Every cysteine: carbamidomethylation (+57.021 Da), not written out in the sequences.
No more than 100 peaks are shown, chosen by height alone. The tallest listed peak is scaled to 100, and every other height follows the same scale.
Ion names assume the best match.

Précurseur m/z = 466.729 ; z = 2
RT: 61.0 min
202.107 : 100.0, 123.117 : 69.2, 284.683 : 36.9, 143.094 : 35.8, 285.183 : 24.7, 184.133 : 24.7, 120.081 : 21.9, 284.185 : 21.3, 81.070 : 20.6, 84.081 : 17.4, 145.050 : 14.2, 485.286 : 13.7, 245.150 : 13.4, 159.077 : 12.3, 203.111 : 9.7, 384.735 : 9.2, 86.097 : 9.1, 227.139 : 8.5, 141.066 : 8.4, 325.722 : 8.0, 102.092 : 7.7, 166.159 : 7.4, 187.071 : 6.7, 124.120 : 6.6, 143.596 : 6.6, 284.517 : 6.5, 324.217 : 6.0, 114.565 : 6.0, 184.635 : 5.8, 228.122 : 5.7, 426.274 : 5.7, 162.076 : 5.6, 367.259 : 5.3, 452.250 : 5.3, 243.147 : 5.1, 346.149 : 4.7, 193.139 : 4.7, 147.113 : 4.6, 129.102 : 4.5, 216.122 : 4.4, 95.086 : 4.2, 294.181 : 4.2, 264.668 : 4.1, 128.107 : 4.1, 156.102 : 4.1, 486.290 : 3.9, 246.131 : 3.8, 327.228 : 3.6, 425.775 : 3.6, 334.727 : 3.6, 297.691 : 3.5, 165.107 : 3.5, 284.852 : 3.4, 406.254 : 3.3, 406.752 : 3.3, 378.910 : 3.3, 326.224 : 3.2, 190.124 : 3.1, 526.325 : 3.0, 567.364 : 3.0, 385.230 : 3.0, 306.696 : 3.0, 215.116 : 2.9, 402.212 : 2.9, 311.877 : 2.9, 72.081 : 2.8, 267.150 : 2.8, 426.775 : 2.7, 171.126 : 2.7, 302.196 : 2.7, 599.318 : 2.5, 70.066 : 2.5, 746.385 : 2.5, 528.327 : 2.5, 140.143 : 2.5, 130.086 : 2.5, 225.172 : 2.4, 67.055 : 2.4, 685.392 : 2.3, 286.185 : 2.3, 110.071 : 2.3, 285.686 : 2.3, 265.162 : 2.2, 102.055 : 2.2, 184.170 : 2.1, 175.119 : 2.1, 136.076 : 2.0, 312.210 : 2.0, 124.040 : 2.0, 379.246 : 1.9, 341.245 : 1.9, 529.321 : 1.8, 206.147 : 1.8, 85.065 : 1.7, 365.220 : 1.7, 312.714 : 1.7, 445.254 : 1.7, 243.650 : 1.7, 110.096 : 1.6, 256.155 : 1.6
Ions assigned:
y1 +K	147.11
y2 +F	294.18
y3 +A	365.22
y4 +S	452.25
y5 +F	599.32
y6 +F	746.39
b2 +GE	187.07
y1-H2O	129.10
y1-NH3	130.09
a2	159.08
Imm-K-NH3	84.08
Imm-E	102.06
Imm-F	120.08
Rank 1: GEFFSAFK (very likely, 90%)
Elemental formula: C46H61N9O12
Theoretical neutral mass: 931.4440 Da
Matched intensity: 12%
Protein's organism: Mus musculus
Precursor neutral mass: 931.443 Da
Residues whose order the peaks leave open: G1-E2

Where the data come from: Sample species: Mus musculus. The sample: strain: C57BL/6; material: jejunum enterocytes. Digestion was done with trypsin. Fragmentation = HCD.